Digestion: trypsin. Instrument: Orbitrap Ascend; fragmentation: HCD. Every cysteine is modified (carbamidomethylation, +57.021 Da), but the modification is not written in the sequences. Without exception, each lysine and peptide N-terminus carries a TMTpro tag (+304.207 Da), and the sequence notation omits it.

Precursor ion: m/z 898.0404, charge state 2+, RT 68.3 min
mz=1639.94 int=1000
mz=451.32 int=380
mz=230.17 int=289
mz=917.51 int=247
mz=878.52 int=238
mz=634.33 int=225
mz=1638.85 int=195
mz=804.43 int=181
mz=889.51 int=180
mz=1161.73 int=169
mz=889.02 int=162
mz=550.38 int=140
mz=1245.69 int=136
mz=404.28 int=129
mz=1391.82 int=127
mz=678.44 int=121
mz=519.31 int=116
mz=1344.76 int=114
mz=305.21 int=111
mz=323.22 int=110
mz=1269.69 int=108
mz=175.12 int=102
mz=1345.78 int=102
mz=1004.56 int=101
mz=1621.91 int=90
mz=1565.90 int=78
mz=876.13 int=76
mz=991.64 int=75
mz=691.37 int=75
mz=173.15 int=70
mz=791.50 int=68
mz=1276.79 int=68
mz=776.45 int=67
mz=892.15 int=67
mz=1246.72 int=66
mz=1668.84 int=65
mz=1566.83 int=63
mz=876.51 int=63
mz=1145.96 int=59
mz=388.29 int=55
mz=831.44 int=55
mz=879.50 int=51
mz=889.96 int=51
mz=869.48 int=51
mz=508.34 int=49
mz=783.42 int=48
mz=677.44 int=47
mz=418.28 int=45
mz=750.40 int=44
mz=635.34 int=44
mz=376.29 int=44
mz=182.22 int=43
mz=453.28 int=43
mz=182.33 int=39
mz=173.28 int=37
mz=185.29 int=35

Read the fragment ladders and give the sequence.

In neutral form, the 2+ precursor at m/z 898.0404 has a mass of 1794.066 Da.

y ions, from the C-terminus, starting at water plus a proton (19.018):
y1 451.32: +432.30 = K(+304.21)
y2 550.38: +99.06 = V
y3 678.44: +128.06 = Q
y ion 991.64: +313.20 = an open gap
y ion 1161.73: +170.09 = maybe A + V, or G + L/I; order not shown
Taking the last y ion from MH+ leaves 633.34 = an open gap

From the N-terminus, the b series, with one proton (1.007) as its origin:
b1 404.28: +403.27 = V with the terminal +304.21
b2 519.31: +115.03 = D
b3 634.33: +115.02 = D
b5 804.43: +170.10 = maybe A + V, or G + L/I; order not shown
b6 917.51: +113.08 = L/I
b7 1004.56: +87.05 = S
b9 1245.69: +241.13 = maybe L/I + Q; order not shown
b10 1344.76: +99.07 = V
Difference between MH+ less water and the last b ion: 432.30 = K(+304.21)

Joining the ladders at b 1004.56 and y 678.44: 113.08 = L/I

Together the steps give VDD<170.10>LSLQVK, with each open stretch written as its mass. L = Leu or Ile.

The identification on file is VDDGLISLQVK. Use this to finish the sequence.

170.10 = GL (calculated 170.106)
Whole peptide: calculated 1794.075 Da, measured 1794.066.

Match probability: 0.99
Matched peaks:
451.32  y1
550.38  y2
678.44  y3
991.64  y6
1161.73  y8
1276.79  y9
1391.82  y10
404.28  b1
519.31  b2
634.33  b3
691.37  b4
804.43  b5
917.51  b6
1004.56  b7
1245.69  b9
1344.76  b10
376.29  a1
889.02  precursor-H2O²⁺
889.51  precursor-NH3²⁺
305.21  tag ion